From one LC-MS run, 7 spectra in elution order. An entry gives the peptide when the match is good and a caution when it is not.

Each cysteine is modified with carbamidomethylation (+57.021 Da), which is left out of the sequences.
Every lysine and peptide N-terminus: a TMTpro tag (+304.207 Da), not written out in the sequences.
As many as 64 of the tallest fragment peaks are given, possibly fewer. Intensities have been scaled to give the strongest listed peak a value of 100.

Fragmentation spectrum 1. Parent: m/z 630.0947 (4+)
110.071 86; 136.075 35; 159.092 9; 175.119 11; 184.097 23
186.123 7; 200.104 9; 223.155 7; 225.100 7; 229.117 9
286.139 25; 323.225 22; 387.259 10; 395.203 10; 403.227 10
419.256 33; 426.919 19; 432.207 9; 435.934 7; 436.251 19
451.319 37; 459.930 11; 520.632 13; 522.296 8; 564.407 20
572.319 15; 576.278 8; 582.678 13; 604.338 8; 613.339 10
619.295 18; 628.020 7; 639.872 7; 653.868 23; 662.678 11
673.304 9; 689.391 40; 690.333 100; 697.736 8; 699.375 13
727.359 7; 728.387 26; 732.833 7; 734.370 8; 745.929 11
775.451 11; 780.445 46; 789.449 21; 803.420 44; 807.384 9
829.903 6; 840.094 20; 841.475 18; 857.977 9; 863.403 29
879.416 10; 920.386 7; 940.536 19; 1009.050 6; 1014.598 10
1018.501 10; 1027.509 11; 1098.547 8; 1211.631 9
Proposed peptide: none found

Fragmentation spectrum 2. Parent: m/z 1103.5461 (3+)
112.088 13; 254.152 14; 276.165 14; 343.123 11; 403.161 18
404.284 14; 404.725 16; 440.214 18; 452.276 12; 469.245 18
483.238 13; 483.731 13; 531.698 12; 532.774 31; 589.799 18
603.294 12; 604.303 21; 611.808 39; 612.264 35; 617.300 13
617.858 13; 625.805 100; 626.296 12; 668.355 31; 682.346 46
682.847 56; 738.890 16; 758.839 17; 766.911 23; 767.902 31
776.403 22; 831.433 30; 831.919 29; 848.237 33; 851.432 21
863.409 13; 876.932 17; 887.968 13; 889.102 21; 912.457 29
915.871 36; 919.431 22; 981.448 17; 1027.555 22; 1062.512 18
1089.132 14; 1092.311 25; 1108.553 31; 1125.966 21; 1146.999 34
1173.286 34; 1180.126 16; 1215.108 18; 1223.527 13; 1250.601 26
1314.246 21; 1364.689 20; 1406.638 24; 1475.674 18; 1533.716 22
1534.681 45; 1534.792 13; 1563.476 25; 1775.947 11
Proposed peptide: HHQEEVGELLGQIQGSGAAQ[+0.9840]AQMQAETR (35%) / HHQEEVGELLGQIQGSGAAQAQMQAETR isolated at M+1 (20%) / HHQEEVGELLGQIQ[+0.9840]GSGAAQAQMQAETR (10%) / HHQEEVGELLGQIQGSGAAQAQ[+0.9840]MQAETR (10%) / something else (25%)
What each peak is for the leading candidate:
112.088 13 "imm. R-17"; 254.152 14 "?"; 276.165 14 "y2"; 343.123 11 "?"; 403.161 18 "?"
404.284 14 "?"; 404.725 16 "?"; 440.214 18 "?"; 452.276 12 "?"; 469.245 18 "?"
483.238 13 "b5^2+"; 483.731 13 "?"; 531.698 12 "?"; 532.774 31 "b6^2+"; 589.799 18 "?"
603.294 12 "?"; 604.303 21 "y5"; 611.808 39 "?"; 612.264 35 "?"; 617.300 13 "b8-17^2+"
617.858 13 "?"; 625.805 100 "b8^2+"; 626.296 12 "?"; 668.355 31 "?"; 682.346 46 "b9^2+"
682.847 56 "b9^2+ isotope"; 738.890 16 "b10^2+"; 758.839 17 "y15-18^2+"; 766.911 23 "?"; 767.902 31 "?"
776.403 22 "?"; 831.433 30 "b12^2+"; 831.919 29 "?"; 848.237 33 "?"; 851.432 21 "?"
863.409 13 "y7"; 876.932 17 "?"; 887.968 13 "b13^2+"; 889.102 21 "?"; 912.457 29 "?"
915.871 36 "?"; 919.431 22 "?"; 981.448 17 "?"; 1027.555 22 "?"; 1062.512 18 "?"
1089.132 14 "?"; 1092.311 25 "?"; 1108.553 31 "?"; 1125.966 21 "?"; 1146.999 34 "?"
1173.286 34 "?"; 1180.126 16 "?"; 1215.108 18 "b21-17^2+"; 1223.527 13 "?"; 1250.601 26 "b8"
1314.246 21 "?"; 1364.689 20 "?"; 1406.638 24 "y14"; 1475.674 18 "?"; 1533.716 22 "?"
1534.681 45 "y15"; 1534.792 13 "?"; 1563.476 25 "?"; 1775.947 11 "?"

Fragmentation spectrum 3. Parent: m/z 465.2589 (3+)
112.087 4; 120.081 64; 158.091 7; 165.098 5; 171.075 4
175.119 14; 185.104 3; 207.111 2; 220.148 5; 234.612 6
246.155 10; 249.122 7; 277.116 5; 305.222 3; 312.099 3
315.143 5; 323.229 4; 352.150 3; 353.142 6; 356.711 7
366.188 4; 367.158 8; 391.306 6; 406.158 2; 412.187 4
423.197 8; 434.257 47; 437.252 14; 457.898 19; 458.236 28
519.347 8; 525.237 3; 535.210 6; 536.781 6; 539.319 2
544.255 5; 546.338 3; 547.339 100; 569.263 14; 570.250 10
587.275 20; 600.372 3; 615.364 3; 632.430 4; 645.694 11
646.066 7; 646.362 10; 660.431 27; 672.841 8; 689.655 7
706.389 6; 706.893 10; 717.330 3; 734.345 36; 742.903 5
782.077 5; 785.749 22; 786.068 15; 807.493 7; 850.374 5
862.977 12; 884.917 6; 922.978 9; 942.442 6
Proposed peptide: ELIFEET[-18.0106]AR (65%) / ELIFEE[-18.0106]TAR (20%) / something else (15%)
Protein's organism: Homo sapiens
What each peak is for the leading candidate:
112.087 4 "imm. R-17"; 120.081 64 "imm. F"; 158.091 7 "y1-17"; 165.098 5 "y3^2+"; 171.075 4 "?"
175.119 14 "y1"; 185.104 3 "?"; 207.111 2 "?"; 220.148 5 "?"; 234.612 6 "?"
246.155 10 "y2"; 249.122 7 "internal-FE-28"; 277.116 5 "internal-FE"; 305.222 3 "?"; 312.099 3 "?"
315.143 5 "?"; 323.229 4 "?"; 352.150 3 "?"; 353.142 6 "?"; 356.711 7 "?"
366.188 4 "?"; 367.158 8 "?"; 391.306 6 "?"; 406.158 2 "internal-FEE"; 412.187 4 "?"
423.197 8 "?"; 434.257 47 "b1"; 437.252 14 "?"; 457.898 19 "?"; 458.236 28 "y4"
519.347 8 "a2"; 525.237 3 "?"; 535.210 6 "?"; 536.781 6 "?"; 539.319 2 "?"
544.255 5 "?"; 546.338 3 "?"; 547.339 100 "b2"; 569.263 14 "y5-18"; 570.250 10 "y5-17"
587.275 20 "y5"; 600.372 3 "?"; 615.364 3 "?"; 632.430 4 "a3"; 645.694 11 "?"
646.066 7 "?"; 646.362 10 "?"; 660.431 27 "b3"; 672.841 8 "?"; 689.655 7 "?"
706.389 6 "?"; 706.893 10 "?"; 717.330 3 "?"; 734.345 36 "y6"; 742.903 5 "?"
782.077 5 "?"; 785.749 22 "?"; 786.068 15 "?"; 807.493 7 "b4"; 850.374 5 "?"
862.977 12 "?"; 884.917 6 "?"; 922.978 9 "?"; 942.442 6 "?"

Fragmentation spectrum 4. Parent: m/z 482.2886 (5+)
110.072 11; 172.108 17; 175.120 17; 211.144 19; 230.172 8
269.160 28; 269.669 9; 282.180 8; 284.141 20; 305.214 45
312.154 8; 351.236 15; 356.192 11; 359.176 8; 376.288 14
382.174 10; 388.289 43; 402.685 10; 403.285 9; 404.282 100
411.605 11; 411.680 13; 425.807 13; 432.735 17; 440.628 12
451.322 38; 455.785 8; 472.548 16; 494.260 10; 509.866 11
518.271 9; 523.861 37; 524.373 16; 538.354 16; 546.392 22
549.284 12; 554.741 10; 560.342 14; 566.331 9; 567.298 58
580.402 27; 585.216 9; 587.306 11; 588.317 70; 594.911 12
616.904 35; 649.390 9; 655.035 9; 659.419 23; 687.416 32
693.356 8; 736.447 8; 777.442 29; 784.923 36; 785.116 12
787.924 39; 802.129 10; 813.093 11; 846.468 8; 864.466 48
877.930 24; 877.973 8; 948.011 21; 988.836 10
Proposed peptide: VPWLKPGRSPLPSHAR isolated at M+1 (65%) / something else (35%)
What each peak is:
110.072 11 "imm. H"; 172.108 17 "?"; 175.120 17 "y1"; 211.144 19 "?"; 230.172 8 "?"
269.160 28 "?"; 269.669 9 "?"; 282.180 8 "?"; 284.141 20 "?"; 305.214 45 "tag ion"
312.154 8 "?"; 351.236 15 "?"; 356.192 11 "?"; 359.176 8 "?"; 376.288 14 "a1"
382.174 10 "?"; 388.289 43 "?"; 402.685 10 "?"; 403.285 9 "?"; 404.282 100 "b1"
411.605 11 "?"; 411.680 13 "?"; 425.807 13 "?"; 432.735 17 "y8^2+"; 440.628 12 "?"
451.322 38 "?"; 455.785 8 "?"; 472.548 16 "?"; 494.260 10 "?"; 509.866 11 "?"
518.271 9 "?"; 523.861 37 "?"; 524.373 16 "?"; 538.354 16 "?"; 546.392 22 "?"
549.284 12 "y5-18"; 554.741 10 "?"; 560.342 14 "?"; 566.331 9 "?"; 567.298 58 "y5"
580.402 27 "?"; 585.216 9 "?"; 587.306 11 "?"; 588.317 70 "?"; 594.911 12 "?"
616.904 35 "b5^2+"; 649.390 9 "?"; 655.035 9 "?"; 659.419 23 "a3"; 687.416 32 "b3"
693.356 8 "?"; 736.447 8 "?"; 777.442 29 "y7"; 784.923 36 "?"; 785.116 12 "?"
787.924 39 "?"; 802.129 10 "?"; 813.093 11 "?"; 846.468 8 "y8-18"; 864.466 48 "y8"
877.930 24 "?"; 877.973 8 "?"; 948.011 21 "?"; 988.836 10 "?"

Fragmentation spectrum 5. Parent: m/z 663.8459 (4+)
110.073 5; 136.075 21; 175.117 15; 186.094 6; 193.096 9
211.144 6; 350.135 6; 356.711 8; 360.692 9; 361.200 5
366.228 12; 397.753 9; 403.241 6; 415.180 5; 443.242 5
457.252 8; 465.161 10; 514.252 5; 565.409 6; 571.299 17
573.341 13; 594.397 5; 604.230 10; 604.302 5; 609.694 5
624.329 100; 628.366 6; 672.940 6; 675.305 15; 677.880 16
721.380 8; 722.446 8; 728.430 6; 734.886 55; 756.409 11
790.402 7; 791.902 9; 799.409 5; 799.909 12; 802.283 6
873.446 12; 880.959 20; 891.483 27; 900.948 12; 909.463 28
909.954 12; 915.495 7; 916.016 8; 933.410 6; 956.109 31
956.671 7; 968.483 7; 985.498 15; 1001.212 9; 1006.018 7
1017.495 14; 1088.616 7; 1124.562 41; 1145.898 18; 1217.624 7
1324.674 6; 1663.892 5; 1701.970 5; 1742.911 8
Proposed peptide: FGDPLGYEDVIPEADREGVIR isolated at M+1 (99%)
Mods: only the fixed ones; Share of listed intensity explained: 51%; Protein's organism: Homo sapiens
What each peak is:
110.073 5 "?"; 136.075 21 "imm. Y"; 175.117 15 "y1"; 186.094 6 "?"; 193.096 9 "?"
211.144 6 "internal-PL"; 350.135 6 "internal-GYE"; 356.711 8 "y6-17^2+"; 360.692 9 "?"; 361.200 5 "?"
366.228 12 "?"; 397.753 9 "?"; 403.241 6 "?"; 415.180 5 "?"; 443.242 5 "?"
457.252 8 "?"; 465.161 10 "internal-GYED"; 514.252 5 "y9-17^2+"; 565.409 6 "?"; 571.299 17 "y10^2+"
573.341 13 "y5"; 594.397 5 "?"; 604.230 10 "?"; 604.302 5 "?"; 609.694 5 "?"
624.329 100 "b3"; 628.366 6 "?"; 672.940 6 "?"; 675.305 15 "?"; 677.880 16 "?"
721.380 8 "b4"; 722.446 8 "?"; 728.430 6 "?"; 734.886 55 "y13^2+"; 756.409 11 "?"
790.402 7 "y14-18^2+"; 791.902 9 "?"; 799.409 5 "y14^2+"; 799.909 12 "y14^2+ isotope"; 802.283 6 "?"
873.446 12 "?"; 880.959 20 "?"; 891.483 27 "b6"; 900.948 12 "y16-17^2+"; 909.463 28 "y16^2+"
909.954 12 "?"; 915.495 7 "y8"; 916.016 8 "?"; 933.410 6 "?"; 956.109 31 "?"
956.671 7 "?"; 968.483 7 "?"; 985.498 15 "?"; 1001.212 9 "?"; 1006.018 7 "y18-17^2+"
1017.495 14 "?"; 1088.616 7 "?"; 1124.562 41 "y10-17"; 1145.898 18 "?"; 1217.624 7 "?"
1324.674 6 "?"; 1663.892 5 "?"; 1701.970 5 "?"; 1742.911 8 "?"

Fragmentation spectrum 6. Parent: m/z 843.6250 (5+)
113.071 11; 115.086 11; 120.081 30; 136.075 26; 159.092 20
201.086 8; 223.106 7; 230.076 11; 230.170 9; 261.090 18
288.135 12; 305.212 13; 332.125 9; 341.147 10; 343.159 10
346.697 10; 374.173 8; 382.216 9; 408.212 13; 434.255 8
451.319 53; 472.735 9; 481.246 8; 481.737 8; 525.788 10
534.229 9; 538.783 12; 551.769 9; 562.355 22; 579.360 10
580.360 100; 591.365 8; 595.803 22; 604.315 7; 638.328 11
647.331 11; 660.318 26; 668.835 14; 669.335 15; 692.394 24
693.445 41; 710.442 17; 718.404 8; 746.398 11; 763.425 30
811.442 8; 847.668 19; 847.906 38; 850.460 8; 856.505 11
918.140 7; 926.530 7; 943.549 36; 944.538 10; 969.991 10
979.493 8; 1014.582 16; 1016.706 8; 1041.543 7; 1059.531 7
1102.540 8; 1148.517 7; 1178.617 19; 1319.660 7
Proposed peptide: VTEEVVANM[+15.9949]PEGLTPDLVQEACESELNEVTGTK isolated at M+1 (50%) / something else (50%)
What each peak is:
113.071 11 "?"; 115.086 11 "?"; 120.081 30 "?"; 136.075 26 "?"; 159.092 20 "?"
201.086 8 "?"; 223.106 7 "?"; 230.076 11 "?"; 230.170 9 "?"; 261.090 18 "?"
288.135 12 "?"; 305.212 13 "tag ion"; 332.125 9 "?"; 341.147 10 "?"; 343.159 10 "?"
346.697 10 "?"; 374.173 8 "?"; 382.216 9 "?"; 408.212 13 "?"; 434.255 8 "?"
451.319 53 "y1"; 472.735 9 "?"; 481.246 8 "?"; 481.737 8 "?"; 525.788 10 "?"
534.229 9 "?"; 538.783 12 "?"; 551.769 9 "?"; 562.355 22 "?"; 579.360 10 "?"
580.360 100 "?"; 591.365 8 "?"; 595.803 22 "?"; 604.315 7 "?"; 638.328 11 "?"
647.331 11 "?"; 660.318 26 "?"; 668.835 14 "?"; 669.335 15 "?"; 692.394 24 "?"
693.445 41 "?"; 710.442 17 "y4"; 718.404 8 "?"; 746.398 11 "?"; 763.425 30 "b4"
811.442 8 "?"; 847.668 19 "?"; 847.906 38 "?"; 850.460 8 "?"; 856.505 11 "?"
918.140 7 "?"; 926.530 7 "?"; 943.549 36 "b6-18"; 944.538 10 "?"; 969.991 10 "?"
979.493 8 "?"; 1014.582 16 "b7-18"; 1016.706 8 "?"; 1041.543 7 "?"; 1059.531 7 "?"
1102.540 8 "?"; 1148.517 7 "?"; 1178.617 19 "?"; 1319.660 7 "?"

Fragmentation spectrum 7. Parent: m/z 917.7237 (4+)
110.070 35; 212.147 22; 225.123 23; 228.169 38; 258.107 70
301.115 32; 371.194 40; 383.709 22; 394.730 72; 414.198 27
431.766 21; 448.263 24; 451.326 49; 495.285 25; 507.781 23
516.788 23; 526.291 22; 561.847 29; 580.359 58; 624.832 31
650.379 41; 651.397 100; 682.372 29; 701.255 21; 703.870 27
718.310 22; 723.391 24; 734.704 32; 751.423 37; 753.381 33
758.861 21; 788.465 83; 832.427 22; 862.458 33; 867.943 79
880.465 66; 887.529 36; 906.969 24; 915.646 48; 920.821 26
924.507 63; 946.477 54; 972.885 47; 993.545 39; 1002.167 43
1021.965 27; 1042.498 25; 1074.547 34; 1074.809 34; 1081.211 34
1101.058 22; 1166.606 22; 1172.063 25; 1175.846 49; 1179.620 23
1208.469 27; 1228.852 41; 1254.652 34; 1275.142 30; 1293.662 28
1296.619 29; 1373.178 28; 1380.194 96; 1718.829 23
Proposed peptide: RSTTELGEN[+0.9840]LQELRDLTQEMEVHAEK isolated at M+2 (85%) / something else (15%)
Mods: deamidation on N9; Share of listed intensity explained: 30%; Protein's organism: Homo sapiens
What each peak is:
110.070 35 "imm. H"; 212.147 22 "?"; 225.123 23 "?"; 228.169 38 "?"; 258.107 70 "?"
301.115 32 "?"; 371.194 40 "internal-LQE"; 383.709 22 "?"; 394.730 72 "y4^2+"; 414.198 27 "?"
431.766 21 "?"; 448.263 24 "?"; 451.326 49 "y1"; 495.285 25 "?"; 507.781 23 "?"
516.788 23 "b7-17^2+"; 526.291 22 "?"; 561.847 29 "?"; 580.359 58 "y2"; 624.832 31 "?"
650.379 41 "?"; 651.397 100 "y3"; 682.372 29 "?"; 701.255 21 "?"; 703.870 27 "b10^2+"
718.310 22 "?"; 723.391 24 "?"; 734.704 32 "?"; 751.423 37 "?"; 753.381 33 "y10^2+"
758.861 21 "?"; 788.465 83 "y4"; 832.427 22 "b12^2+"; 862.458 33 "b5-17"; 867.943 79 "?"
880.465 66 "b13-17^2+"; 887.529 36 "y5"; 906.969 24 "?"; 915.646 48 "?"; 920.821 26 "?"
924.507 63 "?"; 946.477 54 "?"; 972.885 47 "?"; 993.545 39 "?"; 1002.167 43 "?"
1021.965 27 "?"; 1042.498 25 "?"; 1074.547 34 "?"; 1074.809 34 "?"; 1081.211 34 "?"
1101.058 22 "?"; 1166.606 22 "?"; 1172.063 25 "?"; 1175.846 49 "?"; 1179.620 23 "?"
1208.469 27 "?"; 1228.852 41 "?"; 1254.652 34 "?"; 1275.142 30 "?"; 1293.662 28 "b9"
1296.619 29 "?"; 1373.178 28 "?"; 1380.194 96 "?"; 1718.829 23 "?"

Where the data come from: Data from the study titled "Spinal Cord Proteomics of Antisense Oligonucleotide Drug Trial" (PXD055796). The biological material was derived from Homo sapiens. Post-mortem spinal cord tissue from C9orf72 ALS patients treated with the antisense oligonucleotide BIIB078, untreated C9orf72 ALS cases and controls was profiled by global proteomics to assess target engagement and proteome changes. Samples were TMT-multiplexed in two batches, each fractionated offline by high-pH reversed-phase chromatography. Conditions of this sample: run type: fraction series; material: spinal cord tissue; extract: high-pH reversed-phase peptide fraction; fraction: 54. Proteins were digested with trypsin. Fragmentation: HCD; instrument: Orbitrap Astral.